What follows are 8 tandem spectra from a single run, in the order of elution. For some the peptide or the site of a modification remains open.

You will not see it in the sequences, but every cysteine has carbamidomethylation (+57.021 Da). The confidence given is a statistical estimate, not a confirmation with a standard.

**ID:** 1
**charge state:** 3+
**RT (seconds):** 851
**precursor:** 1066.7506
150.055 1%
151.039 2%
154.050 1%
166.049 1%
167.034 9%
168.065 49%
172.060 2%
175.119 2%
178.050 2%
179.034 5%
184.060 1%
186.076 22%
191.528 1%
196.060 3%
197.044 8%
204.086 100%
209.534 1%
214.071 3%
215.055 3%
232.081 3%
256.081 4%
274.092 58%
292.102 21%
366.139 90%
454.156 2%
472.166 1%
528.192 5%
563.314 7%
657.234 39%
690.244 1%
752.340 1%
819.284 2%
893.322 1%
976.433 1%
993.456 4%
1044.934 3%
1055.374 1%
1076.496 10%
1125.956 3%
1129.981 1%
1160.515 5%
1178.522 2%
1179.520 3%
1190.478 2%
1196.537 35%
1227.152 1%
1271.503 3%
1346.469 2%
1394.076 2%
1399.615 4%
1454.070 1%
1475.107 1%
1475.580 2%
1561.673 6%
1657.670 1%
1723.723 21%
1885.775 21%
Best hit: N(+2204.77)NSDISSTR
Confidence in the match: high, 90%
Runners-up: n/a
Modifications: an N-glycan of composition HexNAc4Hex5NeuAc2 on N1; Matched intensity: 82%; Neutral mass: 3197.230 Da; Order taken from the database: N1-D4, I5-T8
Annotation:
175.119,y(1)
563.314,y(5)
168.065,HexNAc-2H2O oxonium
186.076,HexNAc-H2O oxonium
204.086,HexNAc oxonium
274.092,NeuAc-H2O oxonium
292.102,NeuAc oxonium
366.139,HexHexNAc oxonium
528.192,Hex2HexNAc oxonium
657.234,HexHexNAcNeuAc oxonium
993.456,Y0
1196.537,Y1
1399.615,Y2
1561.673,Y3
1723.723,Y4
1885.775,Y5

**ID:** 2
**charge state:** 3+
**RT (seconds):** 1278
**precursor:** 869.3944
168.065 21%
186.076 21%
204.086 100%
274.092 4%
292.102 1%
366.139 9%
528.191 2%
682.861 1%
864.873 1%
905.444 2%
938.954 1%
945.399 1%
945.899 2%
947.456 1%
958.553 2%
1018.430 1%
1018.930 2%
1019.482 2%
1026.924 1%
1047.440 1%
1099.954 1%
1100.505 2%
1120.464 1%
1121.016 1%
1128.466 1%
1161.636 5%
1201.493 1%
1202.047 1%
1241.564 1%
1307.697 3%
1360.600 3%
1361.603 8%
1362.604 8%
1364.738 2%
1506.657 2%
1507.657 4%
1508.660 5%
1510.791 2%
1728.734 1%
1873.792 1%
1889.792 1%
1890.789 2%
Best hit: not identified
Neutral mass: 2605.161 Da

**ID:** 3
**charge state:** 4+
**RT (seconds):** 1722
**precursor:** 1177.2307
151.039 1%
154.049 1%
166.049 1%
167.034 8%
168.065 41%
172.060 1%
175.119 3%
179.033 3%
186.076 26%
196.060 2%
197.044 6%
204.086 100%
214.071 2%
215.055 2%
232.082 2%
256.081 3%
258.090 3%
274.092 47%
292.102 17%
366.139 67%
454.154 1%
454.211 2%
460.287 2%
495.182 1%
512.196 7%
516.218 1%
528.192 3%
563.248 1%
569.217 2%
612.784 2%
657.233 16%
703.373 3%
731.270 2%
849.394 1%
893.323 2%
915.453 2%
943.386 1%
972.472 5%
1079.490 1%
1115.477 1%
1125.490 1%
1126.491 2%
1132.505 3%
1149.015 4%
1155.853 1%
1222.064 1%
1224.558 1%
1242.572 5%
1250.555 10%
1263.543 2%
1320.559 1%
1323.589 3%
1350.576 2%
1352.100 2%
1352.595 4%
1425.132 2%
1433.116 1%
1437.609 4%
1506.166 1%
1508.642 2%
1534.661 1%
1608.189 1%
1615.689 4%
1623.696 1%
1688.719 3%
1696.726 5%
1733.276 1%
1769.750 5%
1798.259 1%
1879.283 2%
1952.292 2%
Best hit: not identified
Neutral mass: 4704.894 Da

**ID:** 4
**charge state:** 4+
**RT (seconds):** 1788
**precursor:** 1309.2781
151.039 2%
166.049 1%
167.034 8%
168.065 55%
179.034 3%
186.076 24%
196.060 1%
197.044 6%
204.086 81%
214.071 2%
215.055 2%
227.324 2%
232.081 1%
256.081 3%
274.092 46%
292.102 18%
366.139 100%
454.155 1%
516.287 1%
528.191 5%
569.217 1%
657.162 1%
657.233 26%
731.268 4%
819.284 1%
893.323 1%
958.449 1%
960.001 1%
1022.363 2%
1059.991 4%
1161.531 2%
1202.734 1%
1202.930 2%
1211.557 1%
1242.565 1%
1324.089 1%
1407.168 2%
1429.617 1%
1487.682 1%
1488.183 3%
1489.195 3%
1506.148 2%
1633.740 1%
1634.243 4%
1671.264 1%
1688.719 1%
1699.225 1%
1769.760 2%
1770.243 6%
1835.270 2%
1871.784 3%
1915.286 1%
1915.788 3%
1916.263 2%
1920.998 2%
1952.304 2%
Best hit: not identified
Neutral mass: 5233.083 Da

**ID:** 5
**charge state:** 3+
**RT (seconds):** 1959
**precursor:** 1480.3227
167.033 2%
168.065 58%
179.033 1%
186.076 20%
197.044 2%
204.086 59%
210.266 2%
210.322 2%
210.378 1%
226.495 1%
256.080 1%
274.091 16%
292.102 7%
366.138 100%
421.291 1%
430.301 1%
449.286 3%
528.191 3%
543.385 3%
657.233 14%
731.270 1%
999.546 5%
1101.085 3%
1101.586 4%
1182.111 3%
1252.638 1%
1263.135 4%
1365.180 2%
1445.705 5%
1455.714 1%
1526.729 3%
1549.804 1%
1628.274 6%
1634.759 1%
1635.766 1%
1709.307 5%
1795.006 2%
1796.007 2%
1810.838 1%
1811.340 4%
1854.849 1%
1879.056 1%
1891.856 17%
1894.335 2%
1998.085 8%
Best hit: VVLHPN(+2643.94)YSQVDIGLIK
Confidence in the match: high, 90%
Runners-up: n/a
Modifications: an N-glycan of composition HexNAc6Hex7NeuAc1 on N6; Matched intensity: 83%; Neutral mass: 4437.946 Da; Order taken from the database: V1-H4, P5-D11, G13-K16
Annotation:
430.301,y(4)
543.385,y(5)
449.286,b(4)
1252.638,b(11)
421.291,a(4)
168.065,HexNAc-2H2O oxonium
186.076,HexNAc-H2O oxonium
204.086,HexNAc oxonium
274.091,NeuAc-H2O oxonium
292.102,NeuAc oxonium
366.138,HexHexNAc oxonium
528.191,Hex2HexNAc oxonium
657.233,HexHexNAcNeuAc oxonium
999.546,Y1^2
1101.085,Y2^2
1182.111,Y3^2
1263.135,Y4^2
1795.006,Y0
1998.085,Y1
1101.586,Y2^2 isotope
1796.007,Y0 isotope

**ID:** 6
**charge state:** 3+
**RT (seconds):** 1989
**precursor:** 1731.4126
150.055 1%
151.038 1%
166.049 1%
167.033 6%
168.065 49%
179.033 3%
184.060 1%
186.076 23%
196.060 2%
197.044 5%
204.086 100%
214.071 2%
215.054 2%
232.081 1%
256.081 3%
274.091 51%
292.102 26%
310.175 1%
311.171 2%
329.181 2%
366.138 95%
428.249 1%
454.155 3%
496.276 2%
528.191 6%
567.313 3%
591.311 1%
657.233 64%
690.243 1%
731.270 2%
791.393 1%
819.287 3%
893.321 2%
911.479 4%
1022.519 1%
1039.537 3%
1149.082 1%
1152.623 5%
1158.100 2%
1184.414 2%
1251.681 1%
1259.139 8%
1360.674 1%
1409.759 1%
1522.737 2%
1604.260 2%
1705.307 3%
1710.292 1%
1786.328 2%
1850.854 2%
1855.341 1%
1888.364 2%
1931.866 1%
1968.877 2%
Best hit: VTQVYAENGTVLQGSTVASVYK with an N-glycan of about 2878 Da, composition not settled
Confidence in the match: high, 90%
Runners-up: n/a
Neutral mass: 5191.216 Da
Annotation:
310.175,y(2)
496.276,y(4)
567.313,y(5)
911.479,y(9)
1039.537,y(10)
1152.623,y(11)
1251.681,y(12)
1409.759,y(14)
329.181,b(3)
428.249,b(4)
591.311,b(5)
791.393,b(7)
1022.519,y(10)-17
311.171,b(3)-18
168.065,HexNAc-2H2O oxonium
186.076,HexNAc-H2O oxonium
204.086,HexNAc oxonium
274.091,NeuAc-H2O oxonium
292.102,NeuAc oxonium
366.138,HexHexNAc oxonium
528.191,Hex2HexNAc oxonium
657.233,HexHexNAcNeuAc oxonium
1259.139,Y1^2
1360.674,Y2^2
1522.737,Y4^2

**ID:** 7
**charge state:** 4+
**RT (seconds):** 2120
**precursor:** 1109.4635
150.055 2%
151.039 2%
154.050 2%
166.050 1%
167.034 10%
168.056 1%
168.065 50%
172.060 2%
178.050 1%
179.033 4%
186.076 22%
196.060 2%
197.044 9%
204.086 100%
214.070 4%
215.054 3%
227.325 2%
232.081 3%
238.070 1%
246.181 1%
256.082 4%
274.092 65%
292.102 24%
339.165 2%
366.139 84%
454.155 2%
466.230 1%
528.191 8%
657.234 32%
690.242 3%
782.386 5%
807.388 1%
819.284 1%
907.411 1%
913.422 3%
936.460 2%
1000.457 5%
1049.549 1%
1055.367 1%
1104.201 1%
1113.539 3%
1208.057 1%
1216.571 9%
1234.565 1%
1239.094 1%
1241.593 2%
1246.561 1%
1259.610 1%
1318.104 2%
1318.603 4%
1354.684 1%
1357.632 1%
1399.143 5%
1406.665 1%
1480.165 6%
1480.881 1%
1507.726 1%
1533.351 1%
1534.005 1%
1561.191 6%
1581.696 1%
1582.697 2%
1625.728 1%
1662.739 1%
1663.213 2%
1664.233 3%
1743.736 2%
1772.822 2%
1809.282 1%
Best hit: TLN(+2204.77)QSSDELQLSMGNAM(+15.99)FVK with an M+1 precursor
Confidence in the match: high, 90%
Runners-up: n/a
Modifications: an N-glycan of composition HexNAc4Hex5NeuAc2 on N3 and oxidation on M17; Matched intensity: 82%; Neutral mass: 4433.825 Da (M+1 peak); Order taken from the database: T1-Q4, S5-E8, G14-F18, V19-K20
Annotation:
246.181,y(2)
782.386,y(7)
913.422,y(8)
1000.457,y(9)
1113.539,y(10)
1241.593,y(11)
1354.684,y(12)
1772.822,y(16)
936.460,y(9)-64
1049.549,y(10)-64
168.065,HexNAc-2H2O oxonium
186.076,HexNAc-H2O oxonium
204.086,HexNAc oxonium
274.092,NeuAc-H2O oxonium
292.102,NeuAc oxonium
366.139,HexHexNAc oxonium
528.191,Hex2HexNAc oxonium
657.234,HexHexNAcNeuAc oxonium
1216.571,Y1^2
1318.104,Y2^2
1399.143,Y3^2
1480.165,Y4^2
1561.191,Y5^2
1318.603,Y2^2 isotope

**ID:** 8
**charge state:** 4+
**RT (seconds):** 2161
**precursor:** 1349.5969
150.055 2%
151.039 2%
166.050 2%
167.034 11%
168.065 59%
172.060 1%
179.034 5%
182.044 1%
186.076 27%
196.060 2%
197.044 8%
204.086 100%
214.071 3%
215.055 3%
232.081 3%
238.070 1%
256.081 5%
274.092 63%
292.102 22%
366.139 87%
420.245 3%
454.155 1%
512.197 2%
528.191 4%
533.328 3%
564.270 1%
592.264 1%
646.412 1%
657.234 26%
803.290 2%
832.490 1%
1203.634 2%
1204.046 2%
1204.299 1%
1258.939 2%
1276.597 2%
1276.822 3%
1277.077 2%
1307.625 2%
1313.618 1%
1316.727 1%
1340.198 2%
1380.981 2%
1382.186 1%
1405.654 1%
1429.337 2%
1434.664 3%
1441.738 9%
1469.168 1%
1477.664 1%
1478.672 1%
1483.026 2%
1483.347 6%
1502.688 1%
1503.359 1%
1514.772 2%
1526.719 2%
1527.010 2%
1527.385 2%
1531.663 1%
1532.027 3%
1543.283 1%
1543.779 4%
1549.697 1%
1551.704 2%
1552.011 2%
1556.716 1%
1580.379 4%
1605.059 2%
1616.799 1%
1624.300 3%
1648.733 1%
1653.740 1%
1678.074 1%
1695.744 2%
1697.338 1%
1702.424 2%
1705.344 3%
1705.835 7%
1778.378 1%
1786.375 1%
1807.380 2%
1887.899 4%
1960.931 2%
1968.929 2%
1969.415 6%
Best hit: MVSHHN(+2715.96)LTTGATLINEQWLLTTAK
Confidence in the match: high, 90%
Runners-up: n/a
Modifications: an N-glycan of composition HexNAc5Hex6Fuc1NeuAc2 on N6; Matched intensity: 74%; Neutral mass: 5394.358 Da; Order taken from the database: M1-H5, N6-L13, N15-Q17, T21-K24
Annotation:
420.245,y(4)
533.328,y(5)
646.412,y(6)
832.490,y(7)
1203.634,y(10)
1316.727,y(11)
592.264,b(5)
564.270,a(5)
168.065,HexNAc-2H2O oxonium
186.076,HexNAc-H2O oxonium
204.086,HexNAc oxonium
274.092,NeuAc-H2O oxonium
292.102,NeuAc oxonium
366.139,HexHexNAc oxonium
512.197,HexHexNAcFuc oxonium
528.191,Hex2HexNAc oxonium
657.234,HexHexNAcNeuAc oxonium
1340.198,Y0^2
1441.738,Y1^2
1514.772,Y1+Fuc^2
1543.283,Y2^2
1624.300,Y3^2
1543.779,Y2^2 isotope

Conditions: Tissue samples come in paired C and N pieces from nine donors (G2–G10), possibly cancer and adjacent normal tissue. Plasma and RB samples were processed in triplicate with additional pretreatment variants (SMSC, RPR). Recorded for this sample: material: plasma. The protease used was trypsin. Note that fragmentation was by HCD.